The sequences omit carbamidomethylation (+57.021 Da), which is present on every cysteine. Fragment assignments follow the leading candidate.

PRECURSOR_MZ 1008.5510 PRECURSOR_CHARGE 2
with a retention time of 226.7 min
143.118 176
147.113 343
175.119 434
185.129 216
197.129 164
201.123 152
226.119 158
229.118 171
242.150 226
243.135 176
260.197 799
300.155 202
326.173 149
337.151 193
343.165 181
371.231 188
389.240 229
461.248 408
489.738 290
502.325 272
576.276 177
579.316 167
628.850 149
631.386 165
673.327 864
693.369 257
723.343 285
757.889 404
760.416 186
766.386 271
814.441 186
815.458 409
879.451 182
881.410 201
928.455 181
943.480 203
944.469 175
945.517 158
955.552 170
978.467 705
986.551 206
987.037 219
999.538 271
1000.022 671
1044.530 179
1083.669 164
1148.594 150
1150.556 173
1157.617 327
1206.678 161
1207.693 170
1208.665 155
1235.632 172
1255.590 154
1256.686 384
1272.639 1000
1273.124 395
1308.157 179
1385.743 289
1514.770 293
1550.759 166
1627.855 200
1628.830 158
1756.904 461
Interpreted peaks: 147.113 y1, 260.197 y2, 389.240 y3, 502.325 y4, 760.416 y6, 815.458 y14²⁺, 814.441 b8, 943.480 b9, 1044.530 b10, 1157.617 b11, 579.316 b11²⁺, 1256.686 b12, 628.850 b12²⁺, 1385.743 b13, 693.369 b13²⁺, 1514.770 b14, 757.889 b14²⁺, 1627.855 b15, 1756.904 b16, 371.231 y3-H2O, 999.538 precursor-H2O²⁺, 201.123 LD-CO internal, 229.118 LD internal, 243.135 LE internal, 300.155 LDA internal
Candidate: TGLDASRLETLVEELELK (confidence 99%)
Molecular formula: C87H150N22O32 | Monoisotopic mass: 2015.0787 Da | Intensity explained: 40% | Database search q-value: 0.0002 | Precursor neutral mass: 2015.087 Da | Order not shown by the fragments: T1-D4, A5-L8

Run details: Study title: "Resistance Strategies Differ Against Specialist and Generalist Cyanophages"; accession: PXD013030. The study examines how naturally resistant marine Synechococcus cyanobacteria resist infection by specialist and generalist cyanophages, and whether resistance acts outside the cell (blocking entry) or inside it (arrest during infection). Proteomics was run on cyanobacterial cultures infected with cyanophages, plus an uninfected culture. The protein sample was treated with trypsin for digestion. Instrument: Q Exactive (fragmentation by HCD).